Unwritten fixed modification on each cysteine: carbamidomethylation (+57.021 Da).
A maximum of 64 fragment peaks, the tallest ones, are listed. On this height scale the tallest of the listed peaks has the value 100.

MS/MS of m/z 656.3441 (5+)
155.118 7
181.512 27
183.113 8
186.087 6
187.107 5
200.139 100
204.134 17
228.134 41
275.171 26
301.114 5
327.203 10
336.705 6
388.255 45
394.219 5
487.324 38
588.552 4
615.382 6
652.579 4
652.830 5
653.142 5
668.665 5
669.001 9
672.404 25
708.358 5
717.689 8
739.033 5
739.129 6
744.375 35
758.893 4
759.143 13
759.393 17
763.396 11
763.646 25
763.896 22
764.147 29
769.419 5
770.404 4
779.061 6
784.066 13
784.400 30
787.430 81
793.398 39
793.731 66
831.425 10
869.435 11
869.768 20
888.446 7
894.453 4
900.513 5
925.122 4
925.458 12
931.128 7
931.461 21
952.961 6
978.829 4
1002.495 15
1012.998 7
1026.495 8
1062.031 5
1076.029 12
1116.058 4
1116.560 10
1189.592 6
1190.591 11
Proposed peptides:
#1 NIVSELEQLHKVEM[+15.9949]AHLENFLDGQVLAGK [0.90]
Modified residues: oxidation on M14
Theoretical neutral mass: 3276.6813 Da
Share of listed intensity explained: 61%
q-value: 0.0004
Source protein: Uncharacterized protein (CHLRE_17g723200v5, A0A2K3CQF5)
Position in protein: 393-421
Precursor neutral mass: 3276.684 Da
Marked peaks: a(2) 200.139, y(8) 787.430, b(20)(3+) isotope 793.731, y(4) 388.255, b(2) 228.134, b(20)(3+) 793.398, y(5) 487.324, b(19)(3+) 744.375, y(3) 275.171, y(7) 672.404, b(24)(3+) isotope 931.461, y(2) 204.134, b(3) 327.203, b(19)(2+) isotope 1116.560, b(24)(3+) 931.128, b(23)(3+) 888.446, b(20)(2+) 1189.592, internal GQ 186.087, y(7)(2+) 336.705, y(6) 615.382, y(9) 900.513, internal DGQ 301.114, y(8)-H2O 769.419, y(2)-NH3 187.107, y(8)(2+) 394.219, b(19)(2+) 1116.058, y(8)-NH3 770.404

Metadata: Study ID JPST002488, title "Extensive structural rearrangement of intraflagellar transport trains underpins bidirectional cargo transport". Sample origin: Chlamydomonas reinhardtii. Experimental condition: strain: CC-4422 (dhc1b-3, mt+); genotype: dhc1b-3 temperature-sensitive dynein-2 heavy chain mutant; material: cilia; treatment: 34 °C for 10 hours, in situ DSSO cross-linking; medium: Tris-acetate-phosphate (TAP); extract: DSSO cross-linked peptides, size exclusion chromatography fraction; fraction: SEC A4. Enzyme: trypsin. Instrument for these spectra: Orbitrap Eclipse.